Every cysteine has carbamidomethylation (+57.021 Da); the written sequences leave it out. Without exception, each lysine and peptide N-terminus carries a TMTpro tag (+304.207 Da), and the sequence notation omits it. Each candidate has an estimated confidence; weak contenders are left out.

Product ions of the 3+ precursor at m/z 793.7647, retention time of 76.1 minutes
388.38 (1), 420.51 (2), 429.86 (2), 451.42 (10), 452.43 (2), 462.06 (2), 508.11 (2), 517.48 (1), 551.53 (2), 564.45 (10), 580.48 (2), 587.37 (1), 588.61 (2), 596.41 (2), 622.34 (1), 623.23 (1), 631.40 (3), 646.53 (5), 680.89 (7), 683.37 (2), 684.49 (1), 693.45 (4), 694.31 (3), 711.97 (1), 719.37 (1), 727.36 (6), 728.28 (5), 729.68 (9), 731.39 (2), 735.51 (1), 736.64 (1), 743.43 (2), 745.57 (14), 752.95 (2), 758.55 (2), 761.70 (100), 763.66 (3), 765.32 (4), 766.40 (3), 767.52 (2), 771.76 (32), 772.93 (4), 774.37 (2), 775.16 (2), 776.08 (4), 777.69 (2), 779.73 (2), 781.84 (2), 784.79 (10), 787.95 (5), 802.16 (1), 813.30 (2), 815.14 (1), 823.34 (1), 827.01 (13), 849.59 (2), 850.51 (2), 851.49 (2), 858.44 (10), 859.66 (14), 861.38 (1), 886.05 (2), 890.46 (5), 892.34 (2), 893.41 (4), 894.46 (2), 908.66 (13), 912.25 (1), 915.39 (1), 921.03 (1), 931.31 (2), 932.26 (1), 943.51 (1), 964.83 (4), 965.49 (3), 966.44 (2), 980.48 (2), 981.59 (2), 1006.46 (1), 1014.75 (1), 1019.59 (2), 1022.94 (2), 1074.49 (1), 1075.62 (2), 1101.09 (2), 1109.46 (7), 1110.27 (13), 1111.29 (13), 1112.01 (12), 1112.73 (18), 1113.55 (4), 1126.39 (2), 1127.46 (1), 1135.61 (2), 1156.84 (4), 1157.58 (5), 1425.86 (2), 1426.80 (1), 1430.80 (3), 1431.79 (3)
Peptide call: LCRPCQAAVEYYIK, confident
Formula: C94[13C]14H173N23[15N]4O28S2
Matched intensity: 18%
Bonds covered: 6 of 13
Protein match: Transmembrane protein 201 (TMEM201, Q5SNT2)
Residues: 163-176
Order not shown by the fragments: C2-V9
Marked peaks: 451.42 is y1; 452.43 is y1 13C; 564.45 is y2; 680.89 is b9^2; 727.36 is y3; 745.57 is b10^2; 787.95 is precursor-18^3; 827.01 is b11^2; 890.46 is y4; 908.66 is b12^2; 981.59 is y13^2

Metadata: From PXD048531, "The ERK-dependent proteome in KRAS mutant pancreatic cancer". This one is from Homo sapiens. Experimental condition: material: cultured cells; health: pancreatic ductal adenocarcinoma (KRAS mutant); extract: total peptides (global proteome); multiplexed conditions: SCH772984 1 uM vs vehicle (DMSO), 1 h and 24 h; fraction: 16. Digested with trypsin. Run on Orbitrap Fusion Lumos, fragmented with CID. Fragment m/z values are accurate only to about 0.5.